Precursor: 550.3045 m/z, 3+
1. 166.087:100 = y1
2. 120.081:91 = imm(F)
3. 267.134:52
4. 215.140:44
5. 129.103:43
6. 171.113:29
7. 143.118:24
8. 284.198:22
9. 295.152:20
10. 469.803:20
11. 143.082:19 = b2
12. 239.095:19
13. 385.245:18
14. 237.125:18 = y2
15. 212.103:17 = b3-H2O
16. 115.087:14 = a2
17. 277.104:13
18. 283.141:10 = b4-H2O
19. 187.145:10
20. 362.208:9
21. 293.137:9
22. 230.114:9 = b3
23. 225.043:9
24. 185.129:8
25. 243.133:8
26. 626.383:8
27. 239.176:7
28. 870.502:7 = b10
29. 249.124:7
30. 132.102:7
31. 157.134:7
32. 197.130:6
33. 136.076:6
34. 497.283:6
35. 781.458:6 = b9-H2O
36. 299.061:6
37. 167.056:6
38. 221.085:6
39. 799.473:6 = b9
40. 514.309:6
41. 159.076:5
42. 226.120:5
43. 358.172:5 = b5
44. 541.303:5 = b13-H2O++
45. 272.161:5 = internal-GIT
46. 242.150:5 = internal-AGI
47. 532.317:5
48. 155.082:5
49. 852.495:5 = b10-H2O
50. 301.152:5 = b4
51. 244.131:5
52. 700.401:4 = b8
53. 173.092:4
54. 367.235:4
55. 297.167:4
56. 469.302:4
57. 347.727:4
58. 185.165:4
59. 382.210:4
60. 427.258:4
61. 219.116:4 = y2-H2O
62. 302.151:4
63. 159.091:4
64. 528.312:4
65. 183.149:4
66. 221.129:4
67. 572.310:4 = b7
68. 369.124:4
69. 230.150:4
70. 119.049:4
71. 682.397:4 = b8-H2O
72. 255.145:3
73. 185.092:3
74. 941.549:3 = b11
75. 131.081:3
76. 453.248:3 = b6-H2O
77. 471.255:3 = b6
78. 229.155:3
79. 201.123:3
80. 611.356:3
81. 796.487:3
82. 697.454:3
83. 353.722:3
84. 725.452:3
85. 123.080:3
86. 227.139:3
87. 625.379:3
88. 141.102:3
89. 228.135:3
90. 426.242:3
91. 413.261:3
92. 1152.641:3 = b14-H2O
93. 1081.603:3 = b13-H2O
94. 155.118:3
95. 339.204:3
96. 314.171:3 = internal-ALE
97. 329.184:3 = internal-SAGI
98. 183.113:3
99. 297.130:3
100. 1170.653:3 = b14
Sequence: AASAGITKVAAGTALEAF
Posterior probability: 99%
Modifications: none
Chemical formula: C73H121N19O24
Precursor mass error: +5.1 ppm
Share of listed intensity explained: 38%
Taxon: Nitrospira moscoviensis
Peptide ends: one end was not made by the enzyme
Order not shown by the fragments: G12-A14, L15-E16

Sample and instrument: Material from Nitrospira moscoviensis was analysed. Protease used: chymotrypsin. Instrument for these spectra: Q Exactive.